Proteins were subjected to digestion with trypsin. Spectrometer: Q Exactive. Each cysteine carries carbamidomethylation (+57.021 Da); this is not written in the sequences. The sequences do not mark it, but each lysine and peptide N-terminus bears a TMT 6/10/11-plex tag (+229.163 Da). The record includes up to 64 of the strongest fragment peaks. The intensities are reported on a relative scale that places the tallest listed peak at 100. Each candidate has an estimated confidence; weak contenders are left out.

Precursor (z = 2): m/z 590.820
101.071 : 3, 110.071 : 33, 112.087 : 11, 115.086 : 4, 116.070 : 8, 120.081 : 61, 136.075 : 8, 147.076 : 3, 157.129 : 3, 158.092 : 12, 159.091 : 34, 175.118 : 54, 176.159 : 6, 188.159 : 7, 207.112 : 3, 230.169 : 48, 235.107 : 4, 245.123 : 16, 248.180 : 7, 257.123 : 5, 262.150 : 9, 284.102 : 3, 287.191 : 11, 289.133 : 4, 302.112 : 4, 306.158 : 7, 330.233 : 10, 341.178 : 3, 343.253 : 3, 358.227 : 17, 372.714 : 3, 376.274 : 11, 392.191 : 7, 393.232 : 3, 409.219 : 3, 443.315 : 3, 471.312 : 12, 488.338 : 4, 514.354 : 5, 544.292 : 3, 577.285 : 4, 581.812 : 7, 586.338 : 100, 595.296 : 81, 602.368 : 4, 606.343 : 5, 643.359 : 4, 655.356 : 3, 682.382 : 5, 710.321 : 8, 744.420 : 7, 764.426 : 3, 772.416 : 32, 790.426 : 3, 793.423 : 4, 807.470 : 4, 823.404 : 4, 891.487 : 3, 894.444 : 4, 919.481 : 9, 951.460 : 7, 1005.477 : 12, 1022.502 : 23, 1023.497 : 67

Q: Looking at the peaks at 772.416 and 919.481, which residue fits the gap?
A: Observed difference: 147.065. Matching residue: phenylalanine (F). Residue mass: 147.068.

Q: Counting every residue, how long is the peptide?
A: Peptide length = 8 residues.

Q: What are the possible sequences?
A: GAIDWFSR
Match probability: 0.99

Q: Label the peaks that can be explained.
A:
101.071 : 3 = none, 110.071 : 33 = none, 112.087 : 11 = Imm-R-NH3, 115.086 : 4 = none, 116.070 : 8 = none, 120.081 : 61 = Imm-F, 136.075 : 8 = none, 147.076 : 3 = none, 157.129 : 3 = none, 158.092 : 12 = y1-NH3, 159.091 : 34 = Imm-W, 175.118 : 54 = y1, 176.159 : 6 = none, 188.159 : 7 = none, 207.112 : 3 = int FS-CO, 230.169 : 48 = whole tag, 235.107 : 4 = int FS, 245.123 : 16 = y2-NH3, 248.180 : 7 = none, 257.123 : 5 = none, 262.150 : 9 = y2, 284.102 : 3 = none, 287.191 : 11 = b1, 289.133 : 4 = none, 302.112 : 4 = int DW, 306.158 : 7 = none, 330.233 : 10 = a2, 341.178 : 3 = none, 343.253 : 3 = none, 358.227 : 17 = b2, 372.714 : 3 = none, 376.274 : 11 = none, 392.191 : 7 = y3-NH3, 393.232 : 3 = none, 409.219 : 3 = y3, 443.315 : 3 = a3, 471.312 : 12 = b3, 488.338 : 4 = none, 514.354 : 5 = none, 544.292 : 3 = none, 577.285 : 4 = y4-H2O, 581.812 : 7 = precursor-H2O 2+, 586.338 : 100 = b4, 595.296 : 81 = y4, 602.368 : 4 = none, 606.343 : 5 = none, 643.359 : 4 = none, 655.356 : 3 = none, 682.382 : 5 = none, 710.321 : 8 = y5, 744.420 : 7 = a5, 764.426 : 3 = none, 772.416 : 32 = b5, 790.426 : 3 = none, 793.423 : 4 = none, 807.470 : 4 = none, 823.404 : 4 = y6, 891.487 : 3 = a6, 894.444 : 4 = y7, 919.481 : 9 = b6, 951.460 : 7 = none, 1005.477 : 12 = none, 1022.502 : 23 = none, 1023.497 : 67 = none

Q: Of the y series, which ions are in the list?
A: y1, y2, y3, y4, y5, y6 and y7.

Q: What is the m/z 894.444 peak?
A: m/z 894.444, ion y7, the last 7 residues (AIDWFSR), charge 1+.

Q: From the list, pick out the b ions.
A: b1, b2, b3, b4, b5 and b6.

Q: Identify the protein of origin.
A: Zinc finger protein-like 1 homolog (zfpl1, A7S7Z9), residues 176 to 183.